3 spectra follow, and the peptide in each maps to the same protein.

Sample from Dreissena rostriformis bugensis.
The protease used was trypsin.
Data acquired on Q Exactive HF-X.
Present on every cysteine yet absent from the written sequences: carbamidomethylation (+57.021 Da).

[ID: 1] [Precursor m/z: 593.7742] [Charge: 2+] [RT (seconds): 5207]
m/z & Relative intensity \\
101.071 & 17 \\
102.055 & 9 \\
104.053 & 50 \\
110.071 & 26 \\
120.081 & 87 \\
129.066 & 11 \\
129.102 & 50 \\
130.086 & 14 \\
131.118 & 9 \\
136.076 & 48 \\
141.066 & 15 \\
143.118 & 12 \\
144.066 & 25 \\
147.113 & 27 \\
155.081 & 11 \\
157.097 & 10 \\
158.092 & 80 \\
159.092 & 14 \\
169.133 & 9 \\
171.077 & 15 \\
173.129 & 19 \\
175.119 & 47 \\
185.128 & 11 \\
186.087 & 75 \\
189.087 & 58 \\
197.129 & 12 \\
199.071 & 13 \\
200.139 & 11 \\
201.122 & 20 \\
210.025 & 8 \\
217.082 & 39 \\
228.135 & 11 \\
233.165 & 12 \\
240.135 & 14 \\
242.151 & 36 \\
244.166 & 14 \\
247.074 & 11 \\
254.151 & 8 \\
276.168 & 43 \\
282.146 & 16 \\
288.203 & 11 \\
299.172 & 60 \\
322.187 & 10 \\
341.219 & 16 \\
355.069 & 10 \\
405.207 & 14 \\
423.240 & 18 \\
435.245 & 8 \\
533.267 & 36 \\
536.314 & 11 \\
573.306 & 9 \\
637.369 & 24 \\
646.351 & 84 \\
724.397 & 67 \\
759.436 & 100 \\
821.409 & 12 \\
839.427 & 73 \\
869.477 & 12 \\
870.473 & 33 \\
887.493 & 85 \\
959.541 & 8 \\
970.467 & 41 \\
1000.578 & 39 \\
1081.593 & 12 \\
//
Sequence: DTMDSTLTFR
Conf.: confident
Annotated peaks:
* 175.119 = y1
* 322.187 = y2
* 423.240 = y3
* 536.314 = y4
* 637.369 = y5
* 724.397 = y6
* 839.427 = y7
* 970.467 = y8
* 217.082 = b2
* 158.092 = y1-NH3
* 821.409 = y7-H2O
* 199.071 = b2-H2O
* 189.087 = a2
* 104.053 = immonium M
* 120.081 = immonium F
Probable co-eluting peptide: NALQILQETR [z=2] - b2 186.087, y2 276.168, b3 299.172, y3 405.207, y4 533.267, y5 646.351, y6 759.436, y7 887.493, y8 1000.578

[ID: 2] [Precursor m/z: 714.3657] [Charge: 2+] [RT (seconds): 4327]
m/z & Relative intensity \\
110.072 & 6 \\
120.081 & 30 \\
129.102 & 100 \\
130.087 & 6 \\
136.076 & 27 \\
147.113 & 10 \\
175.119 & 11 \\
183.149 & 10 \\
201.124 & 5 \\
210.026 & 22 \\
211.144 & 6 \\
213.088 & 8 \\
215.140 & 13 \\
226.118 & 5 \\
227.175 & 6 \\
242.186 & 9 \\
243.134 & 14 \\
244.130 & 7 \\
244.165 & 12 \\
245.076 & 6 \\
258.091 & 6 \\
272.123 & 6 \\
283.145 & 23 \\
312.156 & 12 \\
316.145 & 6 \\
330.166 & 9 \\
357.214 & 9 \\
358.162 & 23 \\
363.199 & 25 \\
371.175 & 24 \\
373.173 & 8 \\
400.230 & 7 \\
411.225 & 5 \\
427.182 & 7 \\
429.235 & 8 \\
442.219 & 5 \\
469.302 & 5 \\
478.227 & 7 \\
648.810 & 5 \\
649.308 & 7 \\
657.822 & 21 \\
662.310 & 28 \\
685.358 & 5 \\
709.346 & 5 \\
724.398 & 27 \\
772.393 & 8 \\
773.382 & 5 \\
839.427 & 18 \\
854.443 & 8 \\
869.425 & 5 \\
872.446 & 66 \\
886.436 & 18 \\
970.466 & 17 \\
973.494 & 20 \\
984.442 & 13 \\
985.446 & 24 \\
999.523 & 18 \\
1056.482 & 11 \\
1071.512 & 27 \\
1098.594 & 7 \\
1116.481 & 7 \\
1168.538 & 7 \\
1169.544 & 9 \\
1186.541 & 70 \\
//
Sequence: IKDTMDSTLTFR
Conf.: confident
Annotated peaks:
* 175.119 = y1
* 724.398 = y6
* 839.427 = y7
* 970.466 = y8
* 1071.512 = y9
* 1186.541 = y10
* 657.822 = y11++
* 242.186 = b2
* 357.214 = b3
* 1168.538 = y10-H2O
* 648.810 = y11-H2O++
* 649.308 = y11-NH3++
* 120.081 = immonium F
* 1169.544 = y10-H2O M+1
Probable co-eluting peptide: IEDVTPIPSDSTR [z=2] - b2 243.134, b3 358.162, y3 363.199, y4 478.227, y6 662.310, y8 872.446, y9 973.494

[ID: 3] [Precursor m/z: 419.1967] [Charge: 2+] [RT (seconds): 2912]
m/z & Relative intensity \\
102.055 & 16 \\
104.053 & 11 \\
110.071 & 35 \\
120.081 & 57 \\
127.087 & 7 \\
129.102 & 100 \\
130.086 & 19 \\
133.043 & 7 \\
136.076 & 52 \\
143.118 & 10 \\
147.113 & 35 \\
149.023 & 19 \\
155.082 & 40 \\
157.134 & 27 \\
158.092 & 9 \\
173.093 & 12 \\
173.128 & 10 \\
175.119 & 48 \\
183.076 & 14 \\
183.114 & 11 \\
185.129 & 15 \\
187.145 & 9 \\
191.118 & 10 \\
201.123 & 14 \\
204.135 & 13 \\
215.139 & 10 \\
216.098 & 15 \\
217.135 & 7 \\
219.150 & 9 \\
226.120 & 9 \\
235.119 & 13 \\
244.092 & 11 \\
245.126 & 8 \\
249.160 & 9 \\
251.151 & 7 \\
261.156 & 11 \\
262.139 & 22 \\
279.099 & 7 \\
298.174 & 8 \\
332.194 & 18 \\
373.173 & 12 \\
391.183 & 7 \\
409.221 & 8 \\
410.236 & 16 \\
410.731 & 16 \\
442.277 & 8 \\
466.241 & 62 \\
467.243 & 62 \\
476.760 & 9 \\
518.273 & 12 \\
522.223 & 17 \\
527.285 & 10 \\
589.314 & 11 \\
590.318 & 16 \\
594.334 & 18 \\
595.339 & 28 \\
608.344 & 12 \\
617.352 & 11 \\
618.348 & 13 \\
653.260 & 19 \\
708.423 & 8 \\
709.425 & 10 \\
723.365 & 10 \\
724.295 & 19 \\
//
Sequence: LAMMEDK
Conf.: confident
Annotated peaks:
* 147.113 = y1
* 262.139 = y2
* 391.183 = y3
* 522.223 = y4
* 653.260 = y5
* 724.295 = y6
* 185.129 = b2
* 129.102 = y1-H2O
* 130.086 = y1-NH3
* 373.173 = y3-H2O
* 157.134 = a2
* 102.055 = immonium E
* 104.053 = immonium M

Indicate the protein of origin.
Succinate dehydrogenase [ubiquinone] iron-sulfur subunit, mitochondrial (DPMN_124049, A0A9D4JRV0, Dreissena polymorpha).

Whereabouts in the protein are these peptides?
IKDTMDSTLTFR (76-87), DTMDSTLTFR (78-87), LAMMEDK (229-235).

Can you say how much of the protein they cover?
Covered: 19 of 286 residues = 7%.